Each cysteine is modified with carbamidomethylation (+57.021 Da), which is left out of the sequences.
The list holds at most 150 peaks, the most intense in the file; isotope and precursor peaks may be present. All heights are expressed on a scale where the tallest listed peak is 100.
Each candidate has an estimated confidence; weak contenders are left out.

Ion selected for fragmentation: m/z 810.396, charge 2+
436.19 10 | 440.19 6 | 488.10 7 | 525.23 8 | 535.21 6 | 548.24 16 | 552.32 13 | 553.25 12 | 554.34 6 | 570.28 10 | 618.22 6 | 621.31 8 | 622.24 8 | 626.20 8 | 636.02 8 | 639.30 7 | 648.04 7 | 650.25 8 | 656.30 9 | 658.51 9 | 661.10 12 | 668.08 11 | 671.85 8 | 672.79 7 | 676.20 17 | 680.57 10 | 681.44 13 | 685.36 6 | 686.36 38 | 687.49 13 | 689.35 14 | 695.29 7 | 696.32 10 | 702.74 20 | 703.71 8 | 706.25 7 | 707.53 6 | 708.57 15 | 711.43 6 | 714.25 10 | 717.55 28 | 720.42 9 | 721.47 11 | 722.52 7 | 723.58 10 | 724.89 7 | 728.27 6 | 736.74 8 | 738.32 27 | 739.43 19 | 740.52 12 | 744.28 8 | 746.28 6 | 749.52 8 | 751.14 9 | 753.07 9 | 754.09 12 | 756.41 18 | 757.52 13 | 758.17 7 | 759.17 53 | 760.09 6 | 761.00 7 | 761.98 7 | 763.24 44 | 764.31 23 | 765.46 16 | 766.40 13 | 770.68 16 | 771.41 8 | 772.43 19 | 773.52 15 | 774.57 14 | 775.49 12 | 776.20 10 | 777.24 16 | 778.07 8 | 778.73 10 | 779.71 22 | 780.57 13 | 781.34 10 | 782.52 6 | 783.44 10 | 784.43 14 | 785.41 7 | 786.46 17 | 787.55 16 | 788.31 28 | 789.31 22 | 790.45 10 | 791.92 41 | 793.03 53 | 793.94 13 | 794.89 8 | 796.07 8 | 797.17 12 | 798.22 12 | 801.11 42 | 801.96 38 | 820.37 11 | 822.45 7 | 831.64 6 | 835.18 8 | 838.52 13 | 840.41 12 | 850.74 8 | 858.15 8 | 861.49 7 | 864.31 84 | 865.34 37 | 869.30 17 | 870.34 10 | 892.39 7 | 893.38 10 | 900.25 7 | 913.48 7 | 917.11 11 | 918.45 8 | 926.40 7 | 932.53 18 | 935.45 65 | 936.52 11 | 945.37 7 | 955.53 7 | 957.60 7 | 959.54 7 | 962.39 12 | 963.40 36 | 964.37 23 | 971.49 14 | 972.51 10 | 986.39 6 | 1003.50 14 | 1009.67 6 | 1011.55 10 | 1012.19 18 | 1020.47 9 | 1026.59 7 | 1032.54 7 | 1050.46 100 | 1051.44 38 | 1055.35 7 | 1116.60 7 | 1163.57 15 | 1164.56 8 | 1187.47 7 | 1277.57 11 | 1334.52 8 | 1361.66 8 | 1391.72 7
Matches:
- VSVGNLSVTSQDEER, probability 0.99
Mods: none; Backbone bonds with an ion: 11 of 14; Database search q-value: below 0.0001; Protein's organism: Mus musculus; Residues the ladder does not order: V1-S2, E13-R15
Identified fragments: 1050.46 y9, 864.31 y7, 763.24 y6, 801.11 p-H2O^2+, 1051.44 y9 M+1, 865.34 y7 M+1, 963.40 y8, 717.55 y13^2+, 738.32 b8-H2O, 964.37 y8 M+1, 764.31 y6 M+1, 756.41 b8, 676.20 y5, 548.24 y4, 1163.57 y10, 552.32 b6-H2O, 840.41 b9-NH3, 1277.57 y11, 570.28 b6, 1334.52 y12, 1164.56 y10 M+1, 926.40 b10-H2O, 945.37 y8-H2O, 1187.47 b12, 440.19 b5-NH3, 746.28 y6-NH3

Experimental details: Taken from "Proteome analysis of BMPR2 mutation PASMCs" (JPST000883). Sample species: Mus musculus. The sample: material: pulmonary artery smooth muscle cells; treatment: hypoxia. Proteins were subjected to digestion with trypsin. Spectrometer: Orbitrap Fusion ETD. Fragments were measured at unit resolution, so match them within 0.5 m/z.